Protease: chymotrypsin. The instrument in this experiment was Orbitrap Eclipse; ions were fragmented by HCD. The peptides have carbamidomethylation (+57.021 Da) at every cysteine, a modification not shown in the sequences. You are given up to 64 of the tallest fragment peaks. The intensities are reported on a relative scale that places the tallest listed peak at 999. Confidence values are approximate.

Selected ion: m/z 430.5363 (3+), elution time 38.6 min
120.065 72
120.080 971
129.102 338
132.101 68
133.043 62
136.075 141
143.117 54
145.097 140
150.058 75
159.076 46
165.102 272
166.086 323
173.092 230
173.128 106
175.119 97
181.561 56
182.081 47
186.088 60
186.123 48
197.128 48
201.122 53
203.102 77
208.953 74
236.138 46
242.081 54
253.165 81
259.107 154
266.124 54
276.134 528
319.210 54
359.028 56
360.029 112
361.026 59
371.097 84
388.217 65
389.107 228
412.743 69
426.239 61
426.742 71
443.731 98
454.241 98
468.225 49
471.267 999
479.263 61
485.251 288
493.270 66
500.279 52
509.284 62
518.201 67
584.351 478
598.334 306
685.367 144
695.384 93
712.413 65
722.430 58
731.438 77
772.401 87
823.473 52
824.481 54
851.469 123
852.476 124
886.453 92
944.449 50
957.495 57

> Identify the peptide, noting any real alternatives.
CGKGDSSIRYF [high, 99%]

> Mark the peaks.
immonium F (120.080) | a1 (133.043) | immonium Y (136.075) | y1 (166.086) | y3-17 (468.225) | y3 (485.251) | b5 (518.201) | y4 (598.334) | y5 (685.367) | y6 (772.401) | y8 (944.449)

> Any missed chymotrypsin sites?
Yes: after Y10 (1 in all).

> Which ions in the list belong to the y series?
y1, y3, y4, y5, y6 and y8.

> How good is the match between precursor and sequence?
Theory gives m/z 430.5363; the error is then 0.0 ppm.

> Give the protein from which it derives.
Coronin-1C (CORO1C, Q9ULV4), residues 283 to 293; it is shared, with other genes numbering 3.